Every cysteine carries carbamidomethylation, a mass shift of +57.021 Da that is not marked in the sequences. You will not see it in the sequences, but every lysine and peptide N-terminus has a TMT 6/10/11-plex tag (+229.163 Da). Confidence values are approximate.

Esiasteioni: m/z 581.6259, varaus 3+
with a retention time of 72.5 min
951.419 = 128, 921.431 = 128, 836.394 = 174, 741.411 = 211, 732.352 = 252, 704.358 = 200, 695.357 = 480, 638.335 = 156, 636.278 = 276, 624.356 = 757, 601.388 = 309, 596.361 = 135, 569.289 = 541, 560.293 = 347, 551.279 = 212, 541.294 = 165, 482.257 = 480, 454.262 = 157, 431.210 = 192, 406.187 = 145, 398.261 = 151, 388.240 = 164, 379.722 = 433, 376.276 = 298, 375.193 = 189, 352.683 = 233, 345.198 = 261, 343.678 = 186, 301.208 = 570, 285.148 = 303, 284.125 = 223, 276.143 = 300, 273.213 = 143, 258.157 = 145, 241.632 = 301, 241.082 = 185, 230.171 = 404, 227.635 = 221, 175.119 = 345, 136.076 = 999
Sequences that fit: {"APPEPADSLTEACR": "99%"}
Formula: C70[13C]4H120N19[15N]O26S; Mass error: +2.9 ppm; Bond coverage: 8 of 13; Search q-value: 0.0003; Neutral mass: 1741.856 Da
Fragment ions: b4 at 624.36, b1 at 301.21, tag ion at 230.17, y1 at 175.12, y5 at 636.28, internal PAD at 284.13, y7 at 836.39, b2 at 398.26, y3 at 406.19, a1 at 273.21, a4 at 596.36, y8 at 951.42

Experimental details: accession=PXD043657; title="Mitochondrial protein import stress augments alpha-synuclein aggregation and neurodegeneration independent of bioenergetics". Material from Mus musculus was analysed. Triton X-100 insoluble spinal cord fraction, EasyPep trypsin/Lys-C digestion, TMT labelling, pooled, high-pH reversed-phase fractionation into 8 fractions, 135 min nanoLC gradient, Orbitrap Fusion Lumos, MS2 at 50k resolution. Conditions of this sample: material: spinal cord, Triton X-100 insoluble fraction; extract: 0.5% Triton X-100 insoluble fraction. The proteins had been digested by trypsin. Data were collected on Orbitrap Fusion Lumos.